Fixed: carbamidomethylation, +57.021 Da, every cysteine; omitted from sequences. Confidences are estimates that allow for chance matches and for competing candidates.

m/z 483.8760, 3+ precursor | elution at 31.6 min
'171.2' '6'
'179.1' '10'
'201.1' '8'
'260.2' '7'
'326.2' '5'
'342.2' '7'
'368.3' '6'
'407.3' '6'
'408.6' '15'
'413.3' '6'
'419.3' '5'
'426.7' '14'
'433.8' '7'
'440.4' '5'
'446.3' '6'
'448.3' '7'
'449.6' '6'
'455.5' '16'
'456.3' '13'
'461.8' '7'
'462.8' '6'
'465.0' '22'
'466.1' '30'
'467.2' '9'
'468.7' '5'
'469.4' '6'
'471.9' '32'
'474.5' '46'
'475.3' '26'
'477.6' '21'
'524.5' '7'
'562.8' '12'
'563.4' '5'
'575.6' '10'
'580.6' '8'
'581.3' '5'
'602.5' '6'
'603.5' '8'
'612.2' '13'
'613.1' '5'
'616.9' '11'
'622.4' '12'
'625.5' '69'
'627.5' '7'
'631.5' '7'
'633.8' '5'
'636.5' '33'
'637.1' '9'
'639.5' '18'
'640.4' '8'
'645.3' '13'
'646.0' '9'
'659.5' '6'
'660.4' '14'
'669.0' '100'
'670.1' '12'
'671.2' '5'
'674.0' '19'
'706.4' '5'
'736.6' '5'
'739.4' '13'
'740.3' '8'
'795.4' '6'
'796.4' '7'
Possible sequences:
1. LSCNHVFHEFC (confidence 0.99)
Modifications: only the fixed ones
Precursor error: +6.6 ppm
Explained intensity: 33%
Cleavages seen: 6 of 10
Observed mass: 1448.606 Da
Order taken from the database: C3-H5, F7-E9
Peaks accounted for:
'171.2' '6' [unknown]
'179.1' '10' [y1+]
'201.1' '8' [b2+]
'260.2' '7' [unknown]
'326.2' '5' [y2+]
'342.2' '7' [unknown]
'368.3' '6' [unknown]
'407.3' '6' [unknown]
'408.6' '15' [unknown]
'413.3' '6' [unknown]
'419.3' '5' [unknown]
'426.7' '14' [unknown]
'433.8' '7' [unknown]
'440.4' '5' [unknown]
'446.3' '6' [unknown]
'448.3' '7' [unknown]
'449.6' '6' [unknown]
'455.5' '16' [unknown]
'456.3' '13' [unknown]
'461.8' '7' [unknown]
'462.8' '6' [unknown]
'465.0' '22' [unknown]
'466.1' '30' [unknown]
'467.2' '9' [unknown]
'468.7' '5' [unknown]
'469.4' '6' [unknown]
'471.9' '32' [unknown]
'474.5' '46' [unknown]
'475.3' '26' [unknown]
'477.6' '21' [unknown]
'524.5' '7' [unknown]
'562.8' '12' [b9++]
'563.4' '5' [unknown]
'575.6' '10' [unknown]
'580.6' '8' [unknown]
'581.3' '5' [unknown]
'602.5' '6' [unknown]
'603.5' '8' [unknown]
'612.2' '13' [b5+]
'613.1' '5' [b5+ M+1]
'616.9' '11' [unknown]
'622.4' '12' [unknown]
'625.5' '69' [y9++]
'627.5' '7' [unknown]
'631.5' '7' [unknown]
'633.8' '5' [unknown]
'636.5' '33' [b10++]
'637.1' '9' [unknown]
'639.5' '18' [unknown]
'640.4' '8' [unknown]
'645.3' '13' [unknown]
'646.0' '9' [unknown]
'659.5' '6' [unknown]
'660.4' '14' [unknown]
'669.0' '100' [y10++]
'670.1' '12' [unknown]
'671.2' '5' [unknown]
'674.0' '19' [unknown]
'706.4' '5' [unknown]
'736.6' '5' [unknown]
'739.4' '13' [y5+]
'740.3' '8' [y5+ M+1]
'795.4' '6' [unknown]
'796.4' '7' [unknown]

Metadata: The sample: run type: standard; material: synthetic tryptic peptide pool. Measured on Orbitrap Fusion ETD (CID). Fragment masses are of low resolution, good to about 0.5 m/z. The sample consists of synthetic peptides.